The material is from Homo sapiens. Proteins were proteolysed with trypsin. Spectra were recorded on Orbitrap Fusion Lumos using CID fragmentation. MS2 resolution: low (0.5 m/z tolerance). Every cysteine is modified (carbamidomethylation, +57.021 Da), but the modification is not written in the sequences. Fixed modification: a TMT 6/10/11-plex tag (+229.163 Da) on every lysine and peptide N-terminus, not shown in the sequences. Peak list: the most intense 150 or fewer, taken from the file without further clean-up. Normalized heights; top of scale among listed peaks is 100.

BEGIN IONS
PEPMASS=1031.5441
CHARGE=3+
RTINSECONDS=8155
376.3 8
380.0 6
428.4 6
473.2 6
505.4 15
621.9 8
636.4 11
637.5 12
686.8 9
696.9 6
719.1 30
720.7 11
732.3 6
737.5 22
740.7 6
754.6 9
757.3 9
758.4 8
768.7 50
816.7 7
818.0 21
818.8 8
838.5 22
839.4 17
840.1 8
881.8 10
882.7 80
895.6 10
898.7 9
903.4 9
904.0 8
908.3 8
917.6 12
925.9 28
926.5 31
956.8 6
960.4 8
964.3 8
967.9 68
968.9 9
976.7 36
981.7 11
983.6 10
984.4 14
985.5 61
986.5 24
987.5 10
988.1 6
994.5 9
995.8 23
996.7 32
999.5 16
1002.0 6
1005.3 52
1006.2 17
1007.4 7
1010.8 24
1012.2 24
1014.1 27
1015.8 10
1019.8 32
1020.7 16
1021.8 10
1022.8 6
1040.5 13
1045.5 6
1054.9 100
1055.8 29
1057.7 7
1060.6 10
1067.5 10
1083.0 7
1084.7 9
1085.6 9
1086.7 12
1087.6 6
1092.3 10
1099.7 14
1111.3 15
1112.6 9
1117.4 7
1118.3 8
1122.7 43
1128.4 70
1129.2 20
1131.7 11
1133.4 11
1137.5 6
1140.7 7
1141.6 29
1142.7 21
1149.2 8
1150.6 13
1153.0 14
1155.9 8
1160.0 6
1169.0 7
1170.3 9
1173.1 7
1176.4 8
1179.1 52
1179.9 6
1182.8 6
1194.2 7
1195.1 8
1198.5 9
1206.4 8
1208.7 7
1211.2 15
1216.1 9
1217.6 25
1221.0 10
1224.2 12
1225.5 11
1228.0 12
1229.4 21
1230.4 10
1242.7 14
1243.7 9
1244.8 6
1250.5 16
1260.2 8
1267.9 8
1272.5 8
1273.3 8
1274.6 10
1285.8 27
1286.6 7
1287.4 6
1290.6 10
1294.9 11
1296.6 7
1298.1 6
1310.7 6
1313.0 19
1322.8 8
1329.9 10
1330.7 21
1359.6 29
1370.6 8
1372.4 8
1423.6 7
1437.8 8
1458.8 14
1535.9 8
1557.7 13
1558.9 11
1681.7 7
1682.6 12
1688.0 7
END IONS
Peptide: KWGDAGAEYVVESTGVFTTMEK (99%)
Modifications: only the fixed ones; Chemical formula: C131[13C]12H221N28[15N]3O42S; Monoisotopic mass: 3091.6145 Da; Share of listed intensity explained: 38%; Neutral mass: 3091.610 Da; Specificity: one end was not made by the enzyme
Labelled peaks: 376.3 y1, 505.4 y2, 621.9 y9^2+, 636.4 y3, 637.5 b8^2+, 719.1 b9^2+, 737.5 y4, 768.7 b10^2+, 818.0 b11^2+, 838.5 y5, 882.7 b12^2+, 976.7 b14^2+, 985.5 y6, 986.5 y6 isotope, 1005.3 b15^2+, 1010.8 y16^2+, 1054.9 b16^2+, 1067.5 y7-NH3, 1084.7 y7, 1128.4 b17^2+, 1141.6 y8, 1142.7 y8 isotope, 1179.1 b18^2+, 1229.4 b19^2+, 1242.7 y9, 1243.7 y9 isotope, 1294.9 b20^2+, 1329.9 y10, 1458.8 y11, 1535.9 b10, 1557.7 y12